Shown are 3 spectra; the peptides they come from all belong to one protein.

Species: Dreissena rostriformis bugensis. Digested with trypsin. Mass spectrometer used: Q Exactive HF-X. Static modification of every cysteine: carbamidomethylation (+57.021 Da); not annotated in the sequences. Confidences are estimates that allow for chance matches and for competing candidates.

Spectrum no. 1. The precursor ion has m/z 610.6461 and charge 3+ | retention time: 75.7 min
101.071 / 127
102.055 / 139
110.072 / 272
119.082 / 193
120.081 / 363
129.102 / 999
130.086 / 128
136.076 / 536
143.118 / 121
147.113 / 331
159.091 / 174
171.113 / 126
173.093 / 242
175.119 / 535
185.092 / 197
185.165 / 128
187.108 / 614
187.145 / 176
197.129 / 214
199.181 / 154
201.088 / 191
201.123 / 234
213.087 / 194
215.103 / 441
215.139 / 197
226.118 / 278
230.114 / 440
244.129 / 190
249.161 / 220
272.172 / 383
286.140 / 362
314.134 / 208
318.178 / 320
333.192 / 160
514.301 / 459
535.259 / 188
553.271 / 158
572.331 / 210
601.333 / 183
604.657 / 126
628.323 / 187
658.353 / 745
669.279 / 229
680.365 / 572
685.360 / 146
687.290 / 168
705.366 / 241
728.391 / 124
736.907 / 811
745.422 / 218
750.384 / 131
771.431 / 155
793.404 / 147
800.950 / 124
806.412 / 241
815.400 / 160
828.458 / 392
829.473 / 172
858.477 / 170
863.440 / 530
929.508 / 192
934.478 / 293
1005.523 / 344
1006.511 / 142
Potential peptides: {"TQGSPDTLTTGIGSPVGNK": 0.99}
Peak labels:
101.071 / 127 = immonium Q
102.055 / 139 = n/a
110.072 / 272 = n/a
119.082 / 193 = n/a
120.081 / 363 = n/a
129.102 / 999 = y1-H2O
130.086 / 128 = y1-NH3
136.076 / 536 = n/a
143.118 / 121 = n/a
147.113 / 331 = y1
159.091 / 174 = n/a
171.113 / 126 = n/a
173.093 / 242 = n/a
175.119 / 535 = n/a
185.092 / 197 = n/a
185.165 / 128 = n/a
187.108 / 614 = n/a
187.145 / 176 = n/a
197.129 / 214 = n/a
199.181 / 154 = n/a
201.088 / 191 = n/a
201.123 / 234 = n/a
213.087 / 194 = b2-NH3
215.103 / 441 = n/a
215.139 / 197 = n/a
226.118 / 278 = n/a
230.114 / 440 = b2
244.129 / 190 = y2-NH3
249.161 / 220 = n/a
272.172 / 383 = n/a
286.140 / 362 = n/a
314.134 / 208 = int. PDT
318.178 / 320 = y3
333.192 / 160 = n/a
514.301 / 459 = y5
535.259 / 188 = n/a
553.271 / 158 = n/a
572.331 / 210 = y12^2
601.333 / 183 = y6
604.657 / 126 = n/a
628.323 / 187 = n/a
658.353 / 745 = y7
669.279 / 229 = b7-H2O
680.365 / 572 = y14^2
685.360 / 146 = n/a
687.290 / 168 = b7
705.366 / 241 = n/a
728.391 / 124 = n/a
736.907 / 811 = n/a
745.422 / 218 = n/a
750.384 / 131 = n/a
771.431 / 155 = y8
793.404 / 147 = n/a
800.950 / 124 = n/a
806.412 / 241 = n/a
815.400 / 160 = n/a
828.458 / 392 = y9
829.473 / 172 = n/a
858.477 / 170 = n/a
863.440 / 530 = n/a
929.508 / 192 = y10
934.478 / 293 = n/a
1005.523 / 344 = n/a
1006.511 / 142 = n/a

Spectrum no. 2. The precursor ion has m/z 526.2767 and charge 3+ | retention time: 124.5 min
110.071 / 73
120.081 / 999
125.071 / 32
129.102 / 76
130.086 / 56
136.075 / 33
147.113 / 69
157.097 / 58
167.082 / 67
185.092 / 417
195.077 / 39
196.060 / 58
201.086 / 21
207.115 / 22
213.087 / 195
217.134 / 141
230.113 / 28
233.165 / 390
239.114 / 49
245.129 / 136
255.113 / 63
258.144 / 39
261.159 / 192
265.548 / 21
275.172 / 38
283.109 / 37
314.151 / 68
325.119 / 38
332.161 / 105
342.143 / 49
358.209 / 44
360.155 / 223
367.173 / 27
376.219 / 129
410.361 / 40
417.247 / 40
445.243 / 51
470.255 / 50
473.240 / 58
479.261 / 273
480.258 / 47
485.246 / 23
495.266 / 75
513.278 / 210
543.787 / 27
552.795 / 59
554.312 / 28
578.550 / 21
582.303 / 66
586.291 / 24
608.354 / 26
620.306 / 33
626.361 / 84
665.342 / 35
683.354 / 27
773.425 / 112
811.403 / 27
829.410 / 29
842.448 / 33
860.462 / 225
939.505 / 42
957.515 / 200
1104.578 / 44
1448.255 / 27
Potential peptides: {"DPFLFPSFIHTQK": 0.99}
Peak labels:
110.071 / 73 = immonium H
120.081 / 999 = immonium F
125.071 / 32 = n/a
129.102 / 76 = y1-H2O
130.086 / 56 = y1-NH3
136.075 / 33 = n/a
147.113 / 69 = y1
157.097 / 58 = n/a
167.082 / 67 = n/a
185.092 / 417 = a2
195.077 / 39 = b2-H2O
196.060 / 58 = n/a
201.086 / 21 = n/a
207.115 / 22 = n/a
213.087 / 195 = b2
217.134 / 141 = int. PF-CO
230.113 / 28 = int. TQ
233.165 / 390 = int. FL-CO
239.114 / 49 = int. HT
245.129 / 136 = int. PF
255.113 / 63 = n/a
258.144 / 39 = y2-NH3
261.159 / 192 = int. FL
265.548 / 21 = n/a
275.172 / 38 = y2
283.109 / 37 = n/a
314.151 / 68 = n/a
325.119 / 38 = n/a
332.161 / 105 = a3
342.143 / 49 = b3-H2O
358.209 / 44 = y3-H2O
360.155 / 223 = b3
367.173 / 27 = int. HTQ
376.219 / 129 = y3
410.361 / 40 = n/a
417.247 / 40 = n/a
445.243 / 51 = a4
470.255 / 50 = y8-H2O^2
473.240 / 58 = b4
479.261 / 273 = y8^2
480.258 / 47 = int. IHTQ
485.246 / 23 = n/a
495.266 / 75 = y4-H2O
513.278 / 210 = y4
543.787 / 27 = y9-H2O^2
552.795 / 59 = y9^2
554.312 / 28 = n/a
578.550 / 21 = n/a
582.303 / 66 = int. PSFIH
586.291 / 24 = n/a
608.354 / 26 = y5-H2O
620.306 / 33 = b5
626.361 / 84 = y5
665.342 / 35 = n/a
683.354 / 27 = int. PSFIHT
773.425 / 112 = y6
811.403 / 27 = n/a
829.410 / 29 = n/a
842.448 / 33 = y7-H2O
860.462 / 225 = y7
939.505 / 42 = y8-H2O
957.515 / 200 = y8
1104.578 / 44 = y9
1448.255 / 27 = n/a

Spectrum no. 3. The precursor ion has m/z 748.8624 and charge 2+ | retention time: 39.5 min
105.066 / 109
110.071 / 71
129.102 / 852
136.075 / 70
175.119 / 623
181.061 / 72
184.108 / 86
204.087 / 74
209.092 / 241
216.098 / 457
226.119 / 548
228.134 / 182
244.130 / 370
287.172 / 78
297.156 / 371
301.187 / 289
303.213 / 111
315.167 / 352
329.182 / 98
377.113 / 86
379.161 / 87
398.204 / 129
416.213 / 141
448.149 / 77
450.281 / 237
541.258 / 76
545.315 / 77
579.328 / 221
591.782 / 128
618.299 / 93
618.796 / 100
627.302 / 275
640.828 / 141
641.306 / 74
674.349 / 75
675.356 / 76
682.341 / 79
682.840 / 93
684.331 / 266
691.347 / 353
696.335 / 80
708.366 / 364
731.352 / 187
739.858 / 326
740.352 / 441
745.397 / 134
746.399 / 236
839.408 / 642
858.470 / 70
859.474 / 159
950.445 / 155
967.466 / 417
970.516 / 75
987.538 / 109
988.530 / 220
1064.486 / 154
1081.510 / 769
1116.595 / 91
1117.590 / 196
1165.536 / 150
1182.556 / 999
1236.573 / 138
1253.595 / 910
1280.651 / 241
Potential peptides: {"DKATNQMEEFKR": 0.99}
Peak labels:
105.066 / 109 = n/a
110.071 / 71 = n/a
129.102 / 852 = n/a
136.075 / 70 = n/a
175.119 / 623 = y1
181.061 / 72 = n/a
184.108 / 86 = n/a
204.087 / 74 = n/a
209.092 / 241 = n/a
216.098 / 457 = int. TN
226.119 / 548 = b2-H2O
228.134 / 182 = n/a
244.130 / 370 = b2
287.172 / 78 = a3
297.156 / 371 = b3-H2O
301.187 / 289 = int. KAT
303.213 / 111 = y2
315.167 / 352 = b3
329.182 / 98 = n/a
377.113 / 86 = n/a
379.161 / 87 = n/a
398.204 / 129 = b4-H2O
416.213 / 141 = b4
448.149 / 77 = n/a
450.281 / 237 = y3
541.258 / 76 = y8^2
545.315 / 77 = n/a
579.328 / 221 = y4
591.782 / 128 = y9^2
618.299 / 93 = y10-H2O^2
618.796 / 100 = y10-H2O^2 isotope
627.302 / 275 = y10^2
640.828 / 141 = n/a
641.306 / 74 = n/a
674.349 / 75 = n/a
675.356 / 76 = n/a
682.341 / 79 = y11-H2O^2
682.840 / 93 = y11-NH3^2
684.331 / 266 = n/a
691.347 / 353 = y11^2
696.335 / 80 = n/a
708.366 / 364 = y5
731.352 / 187 = n/a
739.858 / 326 = p-H2O^2
740.352 / 441 = p-NH3^2
745.397 / 134 = n/a
746.399 / 236 = n/a
839.408 / 642 = y6
858.470 / 70 = n/a
859.474 / 159 = n/a
950.445 / 155 = y7-NH3
967.466 / 417 = y7
970.516 / 75 = n/a
987.538 / 109 = n/a
988.530 / 220 = n/a
1064.486 / 154 = y8-NH3
1081.510 / 769 = y8
1116.595 / 91 = n/a
1117.590 / 196 = n/a
1165.536 / 150 = y9-NH3
1182.556 / 999 = y9
1236.573 / 138 = y10-NH3
1253.595 / 910 = y10
1280.651 / 241 = n/a

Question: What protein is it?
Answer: Catalase (DPMN_042143, A0A9D4HWP6, Dreissena polymorpha).

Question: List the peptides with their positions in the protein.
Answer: DKATNQMEEFKR (5-16), TQGSPDTLTTGIGSPVGNK (17-35), DPFLFPSFIHTQK (154-166).

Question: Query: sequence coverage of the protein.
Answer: That is 44 of 510 residues, so 9%.